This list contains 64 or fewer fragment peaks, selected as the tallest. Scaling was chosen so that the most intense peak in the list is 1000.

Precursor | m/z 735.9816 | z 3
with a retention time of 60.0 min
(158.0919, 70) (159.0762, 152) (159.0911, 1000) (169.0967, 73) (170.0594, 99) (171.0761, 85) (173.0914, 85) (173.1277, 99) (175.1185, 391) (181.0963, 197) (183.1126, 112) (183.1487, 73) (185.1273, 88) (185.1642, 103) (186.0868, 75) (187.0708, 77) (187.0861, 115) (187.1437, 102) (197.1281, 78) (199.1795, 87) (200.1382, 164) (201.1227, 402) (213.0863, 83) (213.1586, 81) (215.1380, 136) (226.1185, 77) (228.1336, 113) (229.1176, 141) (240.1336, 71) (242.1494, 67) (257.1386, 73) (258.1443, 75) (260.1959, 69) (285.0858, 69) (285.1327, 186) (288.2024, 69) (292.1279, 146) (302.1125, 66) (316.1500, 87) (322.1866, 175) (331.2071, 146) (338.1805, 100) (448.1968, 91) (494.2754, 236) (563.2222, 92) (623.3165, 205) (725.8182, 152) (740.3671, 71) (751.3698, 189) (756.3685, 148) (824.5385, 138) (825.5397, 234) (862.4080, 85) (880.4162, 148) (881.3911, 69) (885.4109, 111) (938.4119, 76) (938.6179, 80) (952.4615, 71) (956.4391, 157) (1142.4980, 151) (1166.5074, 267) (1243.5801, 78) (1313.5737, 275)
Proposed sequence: SGWDYFHFGNDEQEYGVR - almost certain, 99%
Monoisotopic mass: 2204.9188 Da | Error: +1.9 ppm | Share of listed intensity explained: 39% | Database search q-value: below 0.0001 | Source protein: Uncharacterized protein (PTTT1_LOCUS33572, A0A8J9SAB1) | Location: 99-116 | Protein's organism: Phaeodactylum tricornutum | Measured neutral mass: 2204.923 Da
Peak annotations: {"y1": 175.1185, "y3": 331.2071, "y4": 494.2754, "y5": 623.3165, "y6": 751.3698, "y7": 880.4162, "y10": 1166.5074, "y11": 1313.5737, "y12^2": 725.8182, "y15^2": 938.4119, "y1-NH3": 158.0919, "y7-H2O": 862.4080, "internal YFH": 448.1968, "internal DYFH": 563.2222, "Imm-W": 159.0911}

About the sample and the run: The origin of the sample is Phaeodactylum tricornutum. Recorded for this sample: material: cells. The proteins had been digested by trypsin. The mass spectrometer used for acquisition was Q Exactive Plus.